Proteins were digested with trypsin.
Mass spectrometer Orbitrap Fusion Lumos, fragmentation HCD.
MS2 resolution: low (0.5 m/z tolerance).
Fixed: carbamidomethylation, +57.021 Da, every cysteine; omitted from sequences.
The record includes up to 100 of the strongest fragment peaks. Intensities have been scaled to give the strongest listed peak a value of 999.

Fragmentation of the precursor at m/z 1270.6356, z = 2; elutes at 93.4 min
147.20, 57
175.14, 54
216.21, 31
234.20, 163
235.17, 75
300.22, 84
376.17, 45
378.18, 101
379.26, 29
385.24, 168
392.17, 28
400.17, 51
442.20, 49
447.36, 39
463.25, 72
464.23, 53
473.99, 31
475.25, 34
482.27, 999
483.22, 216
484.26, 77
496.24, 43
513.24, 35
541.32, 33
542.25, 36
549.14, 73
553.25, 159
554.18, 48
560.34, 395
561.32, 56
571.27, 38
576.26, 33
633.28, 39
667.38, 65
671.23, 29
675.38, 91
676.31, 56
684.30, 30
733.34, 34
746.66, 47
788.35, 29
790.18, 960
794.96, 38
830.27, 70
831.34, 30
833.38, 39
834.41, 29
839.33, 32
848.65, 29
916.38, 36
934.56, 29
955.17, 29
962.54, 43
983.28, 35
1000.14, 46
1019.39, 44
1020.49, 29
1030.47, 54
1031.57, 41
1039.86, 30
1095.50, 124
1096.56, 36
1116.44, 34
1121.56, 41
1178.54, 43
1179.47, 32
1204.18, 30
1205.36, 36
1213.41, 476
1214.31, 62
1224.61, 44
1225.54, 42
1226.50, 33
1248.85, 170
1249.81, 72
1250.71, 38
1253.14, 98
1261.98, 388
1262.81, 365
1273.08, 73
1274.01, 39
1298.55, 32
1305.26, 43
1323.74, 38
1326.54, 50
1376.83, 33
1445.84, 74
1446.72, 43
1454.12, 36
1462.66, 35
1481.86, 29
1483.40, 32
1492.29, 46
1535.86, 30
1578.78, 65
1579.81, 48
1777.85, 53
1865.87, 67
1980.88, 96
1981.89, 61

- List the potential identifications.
  DIAYLGITDVRVEGSFEDLTGNR [99%]

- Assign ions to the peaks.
  y14^2 at 790.18, y22^2 at 1213.41, y5 at 560.34, prec-H2O^2 at 1261.98, y10 at 1095.50, b18 at 1980.88, y6 at 675.38, b3 at 300.22, b13 at 1445.84, b4 at 463.25, b17 at 1865.87, y14 at 1578.78, b18+i at 1981.89, y5+i at 561.32, y1 at 175.14, y16-NH3 at 1777.85, y14+i at 1579.81, y11 at 1224.61, b9 at 962.54, b13+i at 1446.72, y11+i at 1225.54, y4 at 447.36, b6 at 633.28, y12 at 1323.74, y10+i at 1096.56, y5-H2O at 542.25, y13-NH3 at 1462.66, b5 at 576.26, a9 at 934.56